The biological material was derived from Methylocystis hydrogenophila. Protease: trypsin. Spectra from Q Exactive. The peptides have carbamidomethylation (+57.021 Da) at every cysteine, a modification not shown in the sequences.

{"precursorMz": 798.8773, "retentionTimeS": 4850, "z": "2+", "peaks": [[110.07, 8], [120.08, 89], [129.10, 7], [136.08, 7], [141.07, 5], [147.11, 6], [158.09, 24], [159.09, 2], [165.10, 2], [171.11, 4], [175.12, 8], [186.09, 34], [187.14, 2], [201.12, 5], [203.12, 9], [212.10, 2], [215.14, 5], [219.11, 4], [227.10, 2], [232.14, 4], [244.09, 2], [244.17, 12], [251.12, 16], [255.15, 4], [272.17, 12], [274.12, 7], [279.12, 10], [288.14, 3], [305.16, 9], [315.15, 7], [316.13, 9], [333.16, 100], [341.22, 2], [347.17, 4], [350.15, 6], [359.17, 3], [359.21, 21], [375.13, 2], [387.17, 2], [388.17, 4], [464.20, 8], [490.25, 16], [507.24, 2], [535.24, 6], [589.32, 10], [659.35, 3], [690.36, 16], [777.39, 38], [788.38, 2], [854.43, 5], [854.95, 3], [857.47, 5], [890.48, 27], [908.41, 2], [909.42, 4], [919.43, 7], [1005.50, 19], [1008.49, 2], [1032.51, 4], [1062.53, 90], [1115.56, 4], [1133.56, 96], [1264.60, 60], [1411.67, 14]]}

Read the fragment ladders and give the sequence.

Precursor record: m/z 798.8773 | charge 2+ | neutral mass 1595.740 Da.

y fragments, read from the C-terminus, starting with one water and one proton (19.018):
y1 175.12: +156.10 = R
y2 272.17: +97.05 = P
y3 359.21: +87.04 = S
y4 490.25: +131.04 = M
y5 589.32: +99.07 = V
y6 690.36: +101.04 = T
y7 777.39: +87.03 = S
y8 890.48: +113.09 = L/I
y9 1005.50: +115.02 = D
y10 1062.53: +57.03 = G
y11 1133.56: +71.03 = A
y12 1264.60: +131.04 = M
y13 1411.67: +147.07 = F
From the final y ion to the whole peptide (MH+): 185.08 = a mass that would fit A + N, or G + Q

Reading the b ions from the N-terminus, with a proton (1.007) as the start:
b2 186.09: +185.08 = a mass that would fit A + N, or G + Q
b3 333.16: +147.07 = F
b4 464.20: +131.04 = M
b5 535.24: +71.04 = A

Reading, N- to C-terminus: (185.08 Da)FMAGDLSTVMSPR (unresolved stretches are given as masses). L is written for L/I.

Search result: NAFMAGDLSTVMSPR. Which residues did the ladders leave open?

185.08: NA, 185.080 by calculation
Whole peptide: calculated 1595.744 Da, measured 1595.740.

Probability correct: 99%
Peak annotations: {"120.08": "imm F", "158.09": "a2", "175.12": "y1", "186.09": "b2", "201.12": "int. LS", "219.11": "int. AF", "244.09": "int. AGD", "251.12": "int. FM-28", "255.15": "y2-17", "272.17": "y2", "279.12": "int. FM", "305.16": "a3", "315.15": "b3-18", "316.13": "b3-17", "333.16": "b3", "350.15": "int. AFM", "359.21": "y3", "375.13": "int. MAGD", "464.20": "b4", "490.25": "y4", "507.24": "a5", "535.24": "b5", "589.32": "y5", "690.36": "y6", "777.39": "y7", "890.48": "y8", "1005.50": "y9", "1062.53": "y10", "1115.56": "y11-18", "1133.56": "y11", "1264.60": "y12", "1411.67": "y13"}